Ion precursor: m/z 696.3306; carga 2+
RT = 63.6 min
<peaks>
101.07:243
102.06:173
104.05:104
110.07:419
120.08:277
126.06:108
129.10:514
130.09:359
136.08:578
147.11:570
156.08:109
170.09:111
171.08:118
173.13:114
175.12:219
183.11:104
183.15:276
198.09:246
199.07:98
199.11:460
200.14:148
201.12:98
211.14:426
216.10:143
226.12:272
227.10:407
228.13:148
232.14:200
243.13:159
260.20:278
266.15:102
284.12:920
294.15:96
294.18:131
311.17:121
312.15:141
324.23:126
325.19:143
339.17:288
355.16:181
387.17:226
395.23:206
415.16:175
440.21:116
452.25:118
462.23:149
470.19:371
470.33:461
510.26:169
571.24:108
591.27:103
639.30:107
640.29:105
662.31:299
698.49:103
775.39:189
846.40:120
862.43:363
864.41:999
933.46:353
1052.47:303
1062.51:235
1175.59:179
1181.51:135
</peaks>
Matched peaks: 864.41 = y7, 284.12 = internal-PEG, 147.11 = y1, 129.10 = y1-H2O, 211.14 = b2, 470.19 = internal-PQED, 130.09 = y1-NH3, 1052.47 = y9, 120.08 = Imm-F, 183.15 = a2, 101.07 = Imm-Q, 395.23 = y3, 355.16 = internal-PQE, 415.16 = internal-PEGM, 102.06 = Imm-E, 510.26 = y4, 1181.51 = y10, 294.18 = y2, 846.40 = y7-H2O, 571.24 = internal-PQEDT, 639.30 = y5, 104.05 = Imm-M
Suggested sequence: IPEGMPQEDTFK (almost certain, 99%)
PTMs: none
Theoretical neutral mass: 1390.6439 Da
Explained intensity: 45%
Cleavages seen: 8 of 11
Stretches of unproven order: I1-P2, G4-M5, P6-Q7
Likely co-fragmented peptide: QSLEASLAETEGR, 2+, precursor 695.85. Ions: 175.12 = y1, 216.10 = b2, 232.14 = y2, 462.23 = y4, 591.27 = y5, 662.31 = y6, 775.39 = y7, 862.43 = y8, 933.46 = y9, 1062.51 = y10, 1175.59 = y11

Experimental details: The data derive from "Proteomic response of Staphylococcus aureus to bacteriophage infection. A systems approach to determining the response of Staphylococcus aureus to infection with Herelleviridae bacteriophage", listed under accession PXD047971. The sample comes from Staphylococcus aureus. Experimental condition: strain: SA191REV (sequence type 239); material: cells; medium: LB. Proteins were subjected to digestion with trypsin. Instrument: Q Exactive HF.